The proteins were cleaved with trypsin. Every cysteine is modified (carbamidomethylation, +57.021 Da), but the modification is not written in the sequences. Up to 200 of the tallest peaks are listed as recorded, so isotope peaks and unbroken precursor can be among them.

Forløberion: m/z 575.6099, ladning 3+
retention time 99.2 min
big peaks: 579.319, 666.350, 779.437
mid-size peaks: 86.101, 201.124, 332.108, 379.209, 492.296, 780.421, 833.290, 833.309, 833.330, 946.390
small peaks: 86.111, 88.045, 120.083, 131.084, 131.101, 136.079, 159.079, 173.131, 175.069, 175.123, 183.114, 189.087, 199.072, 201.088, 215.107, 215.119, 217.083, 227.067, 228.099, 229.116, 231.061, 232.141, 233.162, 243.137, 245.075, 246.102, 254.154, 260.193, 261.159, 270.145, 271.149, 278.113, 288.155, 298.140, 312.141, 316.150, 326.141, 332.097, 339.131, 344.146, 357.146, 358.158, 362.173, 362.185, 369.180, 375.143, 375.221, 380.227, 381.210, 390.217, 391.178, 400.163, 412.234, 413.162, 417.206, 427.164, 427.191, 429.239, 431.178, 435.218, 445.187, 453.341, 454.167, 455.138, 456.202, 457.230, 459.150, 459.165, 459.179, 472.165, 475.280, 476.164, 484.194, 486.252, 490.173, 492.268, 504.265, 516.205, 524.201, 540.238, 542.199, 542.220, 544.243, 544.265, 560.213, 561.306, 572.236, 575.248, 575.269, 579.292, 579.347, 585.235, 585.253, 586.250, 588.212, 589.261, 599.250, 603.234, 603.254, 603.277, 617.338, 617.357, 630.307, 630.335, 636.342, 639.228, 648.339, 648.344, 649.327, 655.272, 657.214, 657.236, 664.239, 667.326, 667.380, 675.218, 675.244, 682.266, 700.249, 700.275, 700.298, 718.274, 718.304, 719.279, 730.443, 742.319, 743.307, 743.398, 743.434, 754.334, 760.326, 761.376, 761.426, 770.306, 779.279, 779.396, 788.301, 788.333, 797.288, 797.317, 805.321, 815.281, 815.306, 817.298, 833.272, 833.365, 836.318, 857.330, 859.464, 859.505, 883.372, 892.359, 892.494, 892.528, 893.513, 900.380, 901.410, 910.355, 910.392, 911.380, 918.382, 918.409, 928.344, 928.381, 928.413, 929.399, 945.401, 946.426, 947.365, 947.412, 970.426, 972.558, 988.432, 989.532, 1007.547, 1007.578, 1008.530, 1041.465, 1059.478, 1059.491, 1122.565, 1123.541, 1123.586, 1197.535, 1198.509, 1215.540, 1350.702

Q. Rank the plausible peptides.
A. SASEDLDDILSSIFGR 99%

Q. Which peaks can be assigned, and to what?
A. y2 = 232.141, y3 = 379.209, y4 = 492.296, y5 = 579.319, y6 = 666.350, y7 = 779.437, y7++ = 390.217, y8 = 892.528, y9 = 1007.547, y10 = 1122.565, y12 = 1350.702, b2 = 159.079, b4 = 375.143, b5 = 490.173, b6 = 603.254, b7 = 718.274, b8 = 833.309, b9 = 946.390, b10 = 1059.478, y3-NH3 = 362.185, y5-H2O = 561.306, y6-H2O = 648.344, y6-NH3 = 649.327, y7-H2O = 761.426, y7-H2O++ = 381.210, y9-H2O = 989.532, y12-NH3++ = 667.326, b3-H2O = 228.099, b4-H2O = 357.146, b5-H2O = 472.165, b6-H2O = 585.253, b7-H2O = 700.275, b8-H2O = 815.306, b9-H2O = 928.381, b10-H2O = 1041.465, b12-H2O = 1215.540, a2 = 131.084, a8 = 805.321, internal SS = 175.069, internal SE-CO = 189.087, internal LS = 201.124, internal SE = 217.083, internal ED-H2O = 227.067, internal DL = 229.116, internal DD = 231.061, internal IF-CO = 233.162, internal ED = 245.075, internal IF = 261.159, internal LSS-H2O = 270.145, internal LSS = 288.155, internal SED = 332.108, internal DLD = 344.146, internal EDL = 358.158, internal SSIF = 435.218, internal SEDL = 445.187, internal LDDI = 457.230, internal LSS-H2O iso1 = 271.149

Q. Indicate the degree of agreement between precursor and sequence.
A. The theoretical m/z is 575.6161, which gives an error of -10.8 ppm.

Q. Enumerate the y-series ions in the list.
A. y2, y3, y4, y5, y6, y7, y8, y9, y10 and y12.